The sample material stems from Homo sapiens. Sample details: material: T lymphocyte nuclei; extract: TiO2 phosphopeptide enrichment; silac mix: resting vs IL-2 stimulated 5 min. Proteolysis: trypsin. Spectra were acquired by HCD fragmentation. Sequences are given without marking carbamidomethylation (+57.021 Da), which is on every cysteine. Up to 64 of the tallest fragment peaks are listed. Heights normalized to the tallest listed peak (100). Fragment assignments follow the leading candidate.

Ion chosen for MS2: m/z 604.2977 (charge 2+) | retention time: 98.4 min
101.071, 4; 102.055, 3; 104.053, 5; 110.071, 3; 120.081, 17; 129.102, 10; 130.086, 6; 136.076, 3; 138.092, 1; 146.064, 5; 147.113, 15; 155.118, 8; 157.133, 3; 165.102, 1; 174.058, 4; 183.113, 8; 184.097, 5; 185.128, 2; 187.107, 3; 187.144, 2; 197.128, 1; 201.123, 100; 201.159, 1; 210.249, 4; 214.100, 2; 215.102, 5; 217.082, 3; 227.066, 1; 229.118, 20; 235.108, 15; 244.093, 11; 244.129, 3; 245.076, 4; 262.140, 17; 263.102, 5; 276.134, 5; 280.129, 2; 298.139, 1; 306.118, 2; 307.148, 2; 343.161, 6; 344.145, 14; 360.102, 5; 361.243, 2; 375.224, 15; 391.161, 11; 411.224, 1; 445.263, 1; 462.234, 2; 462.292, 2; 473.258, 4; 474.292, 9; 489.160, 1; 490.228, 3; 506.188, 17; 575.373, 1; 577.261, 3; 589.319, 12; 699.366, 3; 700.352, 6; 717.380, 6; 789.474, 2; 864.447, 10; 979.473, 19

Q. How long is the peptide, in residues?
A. 10 amino acid residues.

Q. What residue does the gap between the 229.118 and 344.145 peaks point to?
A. Gap 115.027: aspartate (D), residue mass 115.027.

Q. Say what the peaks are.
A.
- 101.071: Imm-Q
- 120.081: Imm-F
- 129.102: y(1)-H2O+
- 130.086: y(1)-NH3+
- 147.113: y(1)+
- 187.107: int(DV-CO)
- 201.123: a(2)+
- 215.102: int(DV)
- 229.118: b(2)+
- 235.108: int(DF-CO)
- 244.093: int(QD)
- 244.129: y(2)-H2O+
- 262.140: y(2)+
- 263.102: int(DF)
- 276.134: int(FQ)
- 343.161: int(QDV)
- 344.145: b(3)+
- 375.224: y(3)+
- 391.161: int(DFQ)
- 474.292: y(4)+
- 490.228: int(FQDV)
- 506.188: int(DFQD)
- 589.319: y(5)+
- 699.366: y(6)-H2O+
- 700.352: y(6)-NH3+
- 717.380: y(6)+
- 864.447: y(7)+
- 979.473: y(8)+

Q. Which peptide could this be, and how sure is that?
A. N(+0.98)LDFQDVLDK
ID confidence: secure

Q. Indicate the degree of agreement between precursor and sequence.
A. The calculated value is m/z 604.2957, and the resulting error is +3.3 ppm.

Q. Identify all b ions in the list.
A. b2 and b3.